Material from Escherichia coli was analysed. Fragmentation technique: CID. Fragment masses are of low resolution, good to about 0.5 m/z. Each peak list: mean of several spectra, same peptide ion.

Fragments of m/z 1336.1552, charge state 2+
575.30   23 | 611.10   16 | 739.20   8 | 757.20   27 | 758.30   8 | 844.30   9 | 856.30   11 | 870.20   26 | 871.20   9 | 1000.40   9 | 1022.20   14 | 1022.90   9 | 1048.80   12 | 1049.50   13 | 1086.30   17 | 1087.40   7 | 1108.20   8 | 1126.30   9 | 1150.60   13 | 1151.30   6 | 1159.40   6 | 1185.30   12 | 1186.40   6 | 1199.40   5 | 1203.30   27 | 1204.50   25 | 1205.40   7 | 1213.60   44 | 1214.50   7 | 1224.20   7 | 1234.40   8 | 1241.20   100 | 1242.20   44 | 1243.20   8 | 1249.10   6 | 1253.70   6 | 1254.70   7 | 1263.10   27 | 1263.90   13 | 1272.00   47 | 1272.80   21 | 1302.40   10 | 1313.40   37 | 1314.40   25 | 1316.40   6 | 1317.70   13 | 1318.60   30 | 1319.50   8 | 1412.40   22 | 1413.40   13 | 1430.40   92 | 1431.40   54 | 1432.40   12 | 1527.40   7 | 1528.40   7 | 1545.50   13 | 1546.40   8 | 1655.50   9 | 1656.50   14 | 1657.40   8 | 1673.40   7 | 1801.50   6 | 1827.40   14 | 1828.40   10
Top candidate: Q[Gln->pyro-Glu]LEQEQMKQDVPSFRPGDTVEVK (confidence 98%)
Formula: C115H183N31O40S
Matched intensity: 52%
Backbone bonds with an ion: 12 of 22
Source protein: Large ribosomal subunit protein bL19 (rplS, P0A7K6)
Position in protein: 7-29
Protein's organism: Escherichia coli
Order not shown by the fragments: Q1-E3, Q4-E5, K8-Q9, V11-P12, S13-F14, P16-D18, T19-E21
Interpreted peaks: 575.30 -> y5, 844.30 -> y8, 1000.40 -> y9, 1234.40 -> y11, 1430.40 -> y13, 1545.50 -> y14, 1159.40 -> y20++, 611.10 -> b5, 739.20 -> b6, 870.20 -> b7, 1126.30 -> b9, 1241.20 -> b10, 1827.40 -> b15, 1048.80 -> b18++, 1213.60 -> b21++, 1263.10 -> b22++, 1527.40 -> y14-H2O, 1150.60 -> y20-H2O++, 1108.20 -> b9-H2O, 1224.20 -> b10-NH3, 871.20 -> b7 iso1, 1242.20 -> b10 iso1, 1431.40 -> y13 iso1, 1528.40 -> y14-H2O iso1, 1546.40 -> y14 iso1, 1828.40 -> b15 iso1